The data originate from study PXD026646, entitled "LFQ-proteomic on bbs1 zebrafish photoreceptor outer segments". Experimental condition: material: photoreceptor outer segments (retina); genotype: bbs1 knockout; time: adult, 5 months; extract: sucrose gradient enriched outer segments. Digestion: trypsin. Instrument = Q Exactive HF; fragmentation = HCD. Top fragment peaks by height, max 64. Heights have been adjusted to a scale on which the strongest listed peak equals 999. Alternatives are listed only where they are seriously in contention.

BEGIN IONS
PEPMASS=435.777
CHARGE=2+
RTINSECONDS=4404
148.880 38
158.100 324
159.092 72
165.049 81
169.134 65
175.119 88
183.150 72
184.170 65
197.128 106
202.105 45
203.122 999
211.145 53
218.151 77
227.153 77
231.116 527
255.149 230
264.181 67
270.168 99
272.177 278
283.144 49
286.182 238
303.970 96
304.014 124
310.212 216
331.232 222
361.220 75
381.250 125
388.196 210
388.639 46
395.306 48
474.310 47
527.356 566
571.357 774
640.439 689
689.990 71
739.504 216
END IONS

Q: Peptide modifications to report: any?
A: No.

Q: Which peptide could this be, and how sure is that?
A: MVLPVLAK
How sure: 99%
Next best: n/a

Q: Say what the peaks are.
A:
internal PV-CO 169.134
internal LP-CO 183.150
internal PV 197.128
a2 203.122
internal LP 211.145
y2 218.151
b2 231.116
y5++ 264.181
internal VLP 310.212
y3 331.232
internal PVLA 381.250
y5 527.356
y6 640.439
y7 739.504

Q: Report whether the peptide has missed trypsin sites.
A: The peptide contains none.

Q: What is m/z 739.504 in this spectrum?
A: m/z 739.504, ion y7, the last 7 residues (VLPVLAK), charge 1+.

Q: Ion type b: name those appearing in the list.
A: b2.

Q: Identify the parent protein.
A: RPE-retinal G protein-coupled receptor (rgrb, Q6DH22), residues 249 to 256.